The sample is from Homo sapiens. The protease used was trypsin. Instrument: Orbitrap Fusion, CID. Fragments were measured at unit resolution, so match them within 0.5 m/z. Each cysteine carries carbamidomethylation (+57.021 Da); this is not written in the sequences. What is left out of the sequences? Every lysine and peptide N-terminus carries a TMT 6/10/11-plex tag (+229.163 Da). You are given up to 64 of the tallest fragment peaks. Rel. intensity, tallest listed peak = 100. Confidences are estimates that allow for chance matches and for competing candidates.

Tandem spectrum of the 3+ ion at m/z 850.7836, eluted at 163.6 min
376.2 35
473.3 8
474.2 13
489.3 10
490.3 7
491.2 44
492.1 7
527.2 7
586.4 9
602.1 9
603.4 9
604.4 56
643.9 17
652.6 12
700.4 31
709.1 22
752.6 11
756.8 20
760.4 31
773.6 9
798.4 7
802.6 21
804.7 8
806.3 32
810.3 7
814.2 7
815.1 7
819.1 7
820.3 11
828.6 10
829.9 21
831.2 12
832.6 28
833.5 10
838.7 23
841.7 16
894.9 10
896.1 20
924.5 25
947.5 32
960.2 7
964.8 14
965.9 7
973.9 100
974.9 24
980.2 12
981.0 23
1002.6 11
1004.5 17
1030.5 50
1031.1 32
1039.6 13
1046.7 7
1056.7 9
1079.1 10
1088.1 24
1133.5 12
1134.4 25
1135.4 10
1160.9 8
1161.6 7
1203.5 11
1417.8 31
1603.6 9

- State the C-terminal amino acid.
  K = lysine.

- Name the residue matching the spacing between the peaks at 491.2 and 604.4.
  The step is 113.2; leucine or isoleucine (L/I) has residue mass 113.1 and matches it.

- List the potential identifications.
  SPLSAEELM[Oxidation]TIEDEGVLDK 99%

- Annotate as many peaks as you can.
  y(1) (376.2); y(2)-17 (474.2); y(2) (491.2); y(2) 13C (492.1); b(3) (527.2); y(3)-18 or a(4) (586.4); b(9)^2 (602.1); y(3) (604.4); b(10)-18^2 (643.9); b(11)-18^2 (700.4); y(5) (760.4); y(12)^2 (804.7); b(6) (814.2); b(14)^2 (896.1); b(15)^2 or y(14)-18^2 (924.5); b(16)^2 (973.9); y(7) (1004.5); b(17)^2 (1030.5); b(18)-18^2 (1079.1); b(18)^2 (1088.1); y(8) (1133.5); b(9) (1203.5); b(11) (1417.8)

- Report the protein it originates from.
  Smoothelin (SMTN, P53814), residues 576 to 594.

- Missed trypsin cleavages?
  Zero.

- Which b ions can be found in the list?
  b3, b6, b9, b11, b14, b16, b17 and b18.

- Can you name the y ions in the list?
  y1, y2, y3, y5, y7, y8 and y12.